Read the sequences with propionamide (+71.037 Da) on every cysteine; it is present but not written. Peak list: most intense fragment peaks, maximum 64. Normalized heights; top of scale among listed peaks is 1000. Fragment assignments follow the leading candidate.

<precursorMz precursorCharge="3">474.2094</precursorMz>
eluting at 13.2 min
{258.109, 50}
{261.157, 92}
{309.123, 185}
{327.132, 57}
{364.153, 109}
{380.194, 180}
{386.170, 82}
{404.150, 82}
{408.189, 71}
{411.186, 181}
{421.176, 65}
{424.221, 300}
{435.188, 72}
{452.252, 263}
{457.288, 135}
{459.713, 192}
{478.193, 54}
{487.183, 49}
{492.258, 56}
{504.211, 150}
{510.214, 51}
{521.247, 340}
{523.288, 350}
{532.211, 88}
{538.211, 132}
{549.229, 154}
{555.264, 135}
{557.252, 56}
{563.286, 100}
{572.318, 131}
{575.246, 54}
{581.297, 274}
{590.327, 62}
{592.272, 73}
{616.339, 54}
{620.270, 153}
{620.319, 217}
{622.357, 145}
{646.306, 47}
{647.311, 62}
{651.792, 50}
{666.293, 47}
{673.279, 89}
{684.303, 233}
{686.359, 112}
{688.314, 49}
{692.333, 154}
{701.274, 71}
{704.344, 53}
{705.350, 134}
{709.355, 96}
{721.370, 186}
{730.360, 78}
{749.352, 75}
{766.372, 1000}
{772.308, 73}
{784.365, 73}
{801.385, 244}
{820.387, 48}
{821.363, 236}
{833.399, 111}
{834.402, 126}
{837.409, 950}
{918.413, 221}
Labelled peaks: 555.264 is y4 | 684.303 is y5 +E | 821.363 is y6 +H | 411.186 is y6++ | 918.413 is y7 +P | 459.713 is y7++ | 666.293 is y5-H2O
Possible peptides:
1. CAAADPHECYAK [75%]
Measured neutral mass: 1419.606 Da

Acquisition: The analysed material came from Homo sapiens. Experimental condition: material: cerebral cortex; clinical group: Alzheimer disease; extract: sarkosyl-insoluble fraction. The proteins underwent trypsin digestion. The data come from timsTOF Pro.